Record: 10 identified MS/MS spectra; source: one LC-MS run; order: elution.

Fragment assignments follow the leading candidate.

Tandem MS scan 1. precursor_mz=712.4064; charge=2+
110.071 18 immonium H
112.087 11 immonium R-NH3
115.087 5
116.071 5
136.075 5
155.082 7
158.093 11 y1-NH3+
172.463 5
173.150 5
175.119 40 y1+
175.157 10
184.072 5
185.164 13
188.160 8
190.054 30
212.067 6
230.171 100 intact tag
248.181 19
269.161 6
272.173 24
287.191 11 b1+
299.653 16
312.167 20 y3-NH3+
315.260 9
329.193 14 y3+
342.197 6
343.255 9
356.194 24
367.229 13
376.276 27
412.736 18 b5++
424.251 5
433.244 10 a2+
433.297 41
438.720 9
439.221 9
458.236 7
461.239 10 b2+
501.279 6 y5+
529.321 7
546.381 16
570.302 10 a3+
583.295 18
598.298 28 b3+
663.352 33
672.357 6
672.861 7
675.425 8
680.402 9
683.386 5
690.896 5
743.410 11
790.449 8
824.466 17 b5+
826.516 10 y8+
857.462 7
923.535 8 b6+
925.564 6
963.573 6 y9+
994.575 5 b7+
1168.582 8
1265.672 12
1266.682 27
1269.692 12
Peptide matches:
1) [+229.1629]-GC[+71.0371]HLLVATPGR (0.90)

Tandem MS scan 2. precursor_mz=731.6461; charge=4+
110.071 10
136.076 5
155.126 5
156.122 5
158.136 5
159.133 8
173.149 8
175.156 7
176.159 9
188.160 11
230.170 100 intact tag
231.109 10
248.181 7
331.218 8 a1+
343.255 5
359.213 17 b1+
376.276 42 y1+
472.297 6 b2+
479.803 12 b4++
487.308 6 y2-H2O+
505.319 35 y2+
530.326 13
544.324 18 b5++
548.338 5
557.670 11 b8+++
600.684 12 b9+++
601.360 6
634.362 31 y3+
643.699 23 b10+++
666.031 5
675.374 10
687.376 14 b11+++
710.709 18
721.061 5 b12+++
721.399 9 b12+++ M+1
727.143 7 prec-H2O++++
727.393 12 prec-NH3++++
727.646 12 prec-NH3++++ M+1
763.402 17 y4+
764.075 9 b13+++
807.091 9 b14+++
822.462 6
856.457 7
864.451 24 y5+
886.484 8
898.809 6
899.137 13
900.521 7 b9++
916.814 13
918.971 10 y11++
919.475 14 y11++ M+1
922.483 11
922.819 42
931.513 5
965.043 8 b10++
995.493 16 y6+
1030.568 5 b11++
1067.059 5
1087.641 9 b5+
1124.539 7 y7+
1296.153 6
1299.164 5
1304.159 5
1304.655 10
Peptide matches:
1) [+229.1629]-EIK[+229.1629]EEPK[+229.1629]EEEMTEEEK[+229.1629] (0.99)
Modifications: a TMT 6/10/11-plex tag on the N-terminus, a TMT 6/10/11-plex tag on K3, a TMT 6/10/11-plex tag on K7 and a TMT 6/10/11-plex tag on K16; Calculated mass: 2922.5555 Da; Intensity explained: 64%; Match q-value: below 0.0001; Organism: Homo sapiens; Order taken from the database: K3-E4, P6-E8

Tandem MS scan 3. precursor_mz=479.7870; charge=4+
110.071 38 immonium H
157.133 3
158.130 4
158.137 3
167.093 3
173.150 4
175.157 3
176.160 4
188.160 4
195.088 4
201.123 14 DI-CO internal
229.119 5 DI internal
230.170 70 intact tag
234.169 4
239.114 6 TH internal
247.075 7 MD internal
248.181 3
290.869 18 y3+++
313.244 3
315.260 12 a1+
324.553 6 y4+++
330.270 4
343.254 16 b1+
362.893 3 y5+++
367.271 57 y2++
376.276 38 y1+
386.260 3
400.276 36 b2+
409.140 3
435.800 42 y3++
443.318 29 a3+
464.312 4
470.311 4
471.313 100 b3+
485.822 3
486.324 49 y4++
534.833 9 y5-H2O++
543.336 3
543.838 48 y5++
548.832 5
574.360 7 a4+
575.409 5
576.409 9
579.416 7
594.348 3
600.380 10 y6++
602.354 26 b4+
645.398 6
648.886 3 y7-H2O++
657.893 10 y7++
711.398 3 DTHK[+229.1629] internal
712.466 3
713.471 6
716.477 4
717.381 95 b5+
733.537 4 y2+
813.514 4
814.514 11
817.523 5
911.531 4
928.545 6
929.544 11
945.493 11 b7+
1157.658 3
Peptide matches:
1) [+229.1629]-LGAMDIDTHK[+229.1629]K[+229.1629] (0.99)
Modifications: a TMT 6/10/11-plex tag on the N-terminus, a TMT 6/10/11-plex tag on K10 and a TMT 6/10/11-plex tag on K11; Calculated mass: 1915.1170 Da; Intensity explained: 83%; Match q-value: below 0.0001; Organism: Homo sapiens; Order taken from the database: none

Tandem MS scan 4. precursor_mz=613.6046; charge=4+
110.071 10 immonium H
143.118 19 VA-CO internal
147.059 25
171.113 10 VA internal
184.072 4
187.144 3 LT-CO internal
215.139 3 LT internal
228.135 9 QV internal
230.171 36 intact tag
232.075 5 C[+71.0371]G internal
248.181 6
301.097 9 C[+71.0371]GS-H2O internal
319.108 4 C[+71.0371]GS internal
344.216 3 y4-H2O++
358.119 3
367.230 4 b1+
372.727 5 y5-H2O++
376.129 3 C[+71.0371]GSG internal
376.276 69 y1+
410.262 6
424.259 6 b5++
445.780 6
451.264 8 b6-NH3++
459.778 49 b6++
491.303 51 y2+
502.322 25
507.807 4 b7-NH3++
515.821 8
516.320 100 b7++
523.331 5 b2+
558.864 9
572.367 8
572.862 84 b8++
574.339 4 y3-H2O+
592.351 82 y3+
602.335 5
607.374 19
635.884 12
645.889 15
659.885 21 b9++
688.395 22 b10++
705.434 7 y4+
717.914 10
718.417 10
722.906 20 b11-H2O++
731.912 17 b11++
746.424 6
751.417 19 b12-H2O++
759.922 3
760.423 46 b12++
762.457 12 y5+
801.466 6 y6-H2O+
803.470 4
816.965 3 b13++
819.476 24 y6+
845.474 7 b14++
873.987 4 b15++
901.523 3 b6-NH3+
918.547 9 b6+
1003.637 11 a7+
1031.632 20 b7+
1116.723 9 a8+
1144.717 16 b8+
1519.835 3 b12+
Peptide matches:
1) [+229.1629]-HRPQVAIIC[+71.0371]GSGLGGLTDK[+229.1629] (0.90)
Organism: Homo sapiens

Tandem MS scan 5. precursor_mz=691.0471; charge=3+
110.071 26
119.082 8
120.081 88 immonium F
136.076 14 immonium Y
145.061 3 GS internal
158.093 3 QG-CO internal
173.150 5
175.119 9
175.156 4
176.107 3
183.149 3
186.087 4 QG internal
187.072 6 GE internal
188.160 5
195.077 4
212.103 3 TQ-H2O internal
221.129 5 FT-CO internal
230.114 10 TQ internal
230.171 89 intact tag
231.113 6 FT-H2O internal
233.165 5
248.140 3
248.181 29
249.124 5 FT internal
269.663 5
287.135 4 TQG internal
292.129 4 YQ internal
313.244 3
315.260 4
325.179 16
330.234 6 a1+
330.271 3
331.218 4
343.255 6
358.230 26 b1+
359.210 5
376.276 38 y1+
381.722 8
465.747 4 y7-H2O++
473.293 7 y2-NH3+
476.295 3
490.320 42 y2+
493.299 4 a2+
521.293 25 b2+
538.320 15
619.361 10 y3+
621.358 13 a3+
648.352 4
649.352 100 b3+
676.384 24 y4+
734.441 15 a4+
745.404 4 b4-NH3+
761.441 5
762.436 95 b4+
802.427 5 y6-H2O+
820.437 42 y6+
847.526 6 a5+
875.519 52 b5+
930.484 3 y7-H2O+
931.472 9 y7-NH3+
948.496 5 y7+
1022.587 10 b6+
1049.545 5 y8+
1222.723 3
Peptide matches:
1) [+229.1629]-QYQLLFTQGSGENK[+229.1629] (0.99)
Modifications: a TMT 6/10/11-plex tag on the N-terminus and a TMT 6/10/11-plex tag on K14; Calculated mass: 2070.1151 Da; Intensity explained: 81%; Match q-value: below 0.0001; Organism: Homo sapiens; Order taken from the database: G9-S10

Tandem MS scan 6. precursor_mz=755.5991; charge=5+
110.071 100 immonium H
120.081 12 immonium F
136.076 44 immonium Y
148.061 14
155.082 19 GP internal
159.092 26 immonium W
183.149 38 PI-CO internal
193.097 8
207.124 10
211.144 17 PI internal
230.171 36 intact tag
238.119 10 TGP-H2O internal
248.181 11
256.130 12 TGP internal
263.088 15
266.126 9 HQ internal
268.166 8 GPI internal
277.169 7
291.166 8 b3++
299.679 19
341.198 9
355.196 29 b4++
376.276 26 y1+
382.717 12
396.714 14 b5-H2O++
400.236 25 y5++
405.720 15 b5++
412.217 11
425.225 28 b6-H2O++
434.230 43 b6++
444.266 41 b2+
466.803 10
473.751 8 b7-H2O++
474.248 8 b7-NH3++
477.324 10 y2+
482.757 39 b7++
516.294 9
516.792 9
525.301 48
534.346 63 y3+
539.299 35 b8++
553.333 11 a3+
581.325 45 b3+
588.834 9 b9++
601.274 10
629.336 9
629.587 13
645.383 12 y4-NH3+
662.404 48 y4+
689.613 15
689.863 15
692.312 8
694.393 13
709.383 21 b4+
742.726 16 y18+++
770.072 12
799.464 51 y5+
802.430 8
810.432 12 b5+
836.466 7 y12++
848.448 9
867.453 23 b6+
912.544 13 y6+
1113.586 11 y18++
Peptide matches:
1) [+229.1629]-VDHQTGPIVWGEPGTNGQHAFYQLIHQGTK[+229.1629] (0.99)
Modifications: a TMT 6/10/11-plex tag on the N-terminus and a TMT 6/10/11-plex tag on K30; Calculated mass: 3772.9480 Da; Intensity explained: 77%; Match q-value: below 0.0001; Organism: Homo sapiens; Order taken from the database: V1-D2, W10-E12, P13-Q18, H19-L24

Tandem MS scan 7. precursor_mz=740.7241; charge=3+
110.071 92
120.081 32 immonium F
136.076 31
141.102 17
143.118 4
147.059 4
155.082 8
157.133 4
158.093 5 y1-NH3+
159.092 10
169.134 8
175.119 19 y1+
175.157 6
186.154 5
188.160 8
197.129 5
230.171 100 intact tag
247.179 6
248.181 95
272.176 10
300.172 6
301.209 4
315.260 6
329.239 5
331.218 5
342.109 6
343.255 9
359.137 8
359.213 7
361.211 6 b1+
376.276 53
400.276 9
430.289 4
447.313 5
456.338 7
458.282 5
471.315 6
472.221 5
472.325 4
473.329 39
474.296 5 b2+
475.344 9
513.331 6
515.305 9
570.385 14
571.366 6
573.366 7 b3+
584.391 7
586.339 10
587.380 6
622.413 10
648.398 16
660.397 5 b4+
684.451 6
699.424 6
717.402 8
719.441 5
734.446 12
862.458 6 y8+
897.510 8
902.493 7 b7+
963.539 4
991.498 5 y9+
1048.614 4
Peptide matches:
1) [+229.1629]-MLVSGQGPVMENAQGLGFR (0.90)
Modifications: a TMT 6/10/11-plex tag on the N-terminus; Calculated mass: 2219.1394 Da; Intensity explained: 23%; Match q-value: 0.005; Organism: Homo sapiens; Order taken from the database: G5-G7, P8-M10, N12-F18

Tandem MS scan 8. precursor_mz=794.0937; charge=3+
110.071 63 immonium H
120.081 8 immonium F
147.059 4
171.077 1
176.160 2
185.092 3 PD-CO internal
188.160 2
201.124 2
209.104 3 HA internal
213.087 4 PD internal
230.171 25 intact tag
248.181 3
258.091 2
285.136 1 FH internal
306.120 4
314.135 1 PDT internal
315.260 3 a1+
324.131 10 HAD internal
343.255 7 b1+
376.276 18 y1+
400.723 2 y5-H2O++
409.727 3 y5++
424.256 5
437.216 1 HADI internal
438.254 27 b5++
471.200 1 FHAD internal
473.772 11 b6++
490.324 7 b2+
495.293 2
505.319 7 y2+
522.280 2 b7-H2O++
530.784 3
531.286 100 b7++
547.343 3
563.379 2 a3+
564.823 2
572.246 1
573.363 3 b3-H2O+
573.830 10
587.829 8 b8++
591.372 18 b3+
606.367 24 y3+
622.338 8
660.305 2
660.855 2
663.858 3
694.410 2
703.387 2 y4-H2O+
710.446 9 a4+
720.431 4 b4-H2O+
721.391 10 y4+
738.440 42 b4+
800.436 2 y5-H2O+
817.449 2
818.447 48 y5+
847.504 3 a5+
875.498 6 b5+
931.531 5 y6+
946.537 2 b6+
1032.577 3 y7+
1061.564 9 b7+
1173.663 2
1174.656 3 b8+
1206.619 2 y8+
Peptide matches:
1) [+229.1629]-LFTFHADIC[+71.0371]TLPDTEK[+229.1629] (0.90)
Organism: Bos taurus

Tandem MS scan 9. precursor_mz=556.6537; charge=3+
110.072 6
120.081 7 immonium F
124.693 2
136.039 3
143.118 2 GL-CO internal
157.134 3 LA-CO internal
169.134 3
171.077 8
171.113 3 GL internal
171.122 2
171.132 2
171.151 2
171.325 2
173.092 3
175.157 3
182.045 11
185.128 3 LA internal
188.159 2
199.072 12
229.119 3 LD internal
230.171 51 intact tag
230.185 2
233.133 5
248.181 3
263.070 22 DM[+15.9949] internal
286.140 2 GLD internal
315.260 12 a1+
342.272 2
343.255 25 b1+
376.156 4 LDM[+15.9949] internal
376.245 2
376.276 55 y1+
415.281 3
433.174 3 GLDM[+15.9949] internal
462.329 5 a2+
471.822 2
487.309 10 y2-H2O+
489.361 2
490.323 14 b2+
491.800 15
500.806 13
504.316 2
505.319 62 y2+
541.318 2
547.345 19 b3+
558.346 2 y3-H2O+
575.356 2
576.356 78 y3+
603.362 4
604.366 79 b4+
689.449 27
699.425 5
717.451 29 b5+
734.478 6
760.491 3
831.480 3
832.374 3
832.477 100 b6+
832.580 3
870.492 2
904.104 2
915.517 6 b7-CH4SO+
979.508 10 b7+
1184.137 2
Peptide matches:
1) [+229.1629]-IFGGLDM[+15.9949]LAEK[+229.1629] (0.99)
Modifications: a TMT 6/10/11-plex tag on the N-terminus, oxidation on M7 and a TMT 6/10/11-plex tag on K11; Calculated mass: 1666.9370 Da; Intensity explained: 77%; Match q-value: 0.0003; Organism: Homo sapiens; Order taken from the database: none

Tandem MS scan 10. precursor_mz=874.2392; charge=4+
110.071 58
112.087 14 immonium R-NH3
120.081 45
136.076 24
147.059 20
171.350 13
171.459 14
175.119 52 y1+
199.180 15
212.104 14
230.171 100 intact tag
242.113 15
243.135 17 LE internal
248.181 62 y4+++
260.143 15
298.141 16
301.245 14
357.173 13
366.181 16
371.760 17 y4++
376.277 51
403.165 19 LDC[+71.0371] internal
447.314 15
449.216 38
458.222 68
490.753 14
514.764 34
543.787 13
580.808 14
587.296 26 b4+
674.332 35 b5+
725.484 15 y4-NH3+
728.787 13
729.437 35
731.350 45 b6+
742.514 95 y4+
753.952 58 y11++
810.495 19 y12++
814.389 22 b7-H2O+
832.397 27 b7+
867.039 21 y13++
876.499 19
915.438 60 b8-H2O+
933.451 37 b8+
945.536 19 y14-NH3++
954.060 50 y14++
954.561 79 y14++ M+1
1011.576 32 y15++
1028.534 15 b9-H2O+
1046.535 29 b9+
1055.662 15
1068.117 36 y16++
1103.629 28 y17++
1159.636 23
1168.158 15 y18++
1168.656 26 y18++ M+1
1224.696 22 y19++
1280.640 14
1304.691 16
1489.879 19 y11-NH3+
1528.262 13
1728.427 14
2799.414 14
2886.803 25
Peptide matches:
1) [+229.1629]-DGNASGTTLLEALDC[+71.0371]ILPPTRPTDK[+229.1629]PLR (0.90)

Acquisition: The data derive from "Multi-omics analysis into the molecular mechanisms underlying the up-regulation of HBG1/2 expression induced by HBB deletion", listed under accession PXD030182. Sample organism: Homo sapiens. Experimental condition: strain: HUDEP2; material: cells; mixed conditions: wild type and HBB knockout. The proteins had been digested by trypsin. For these measurements the instrument was LTQ Orbitrap and fragmentation was done by HCD.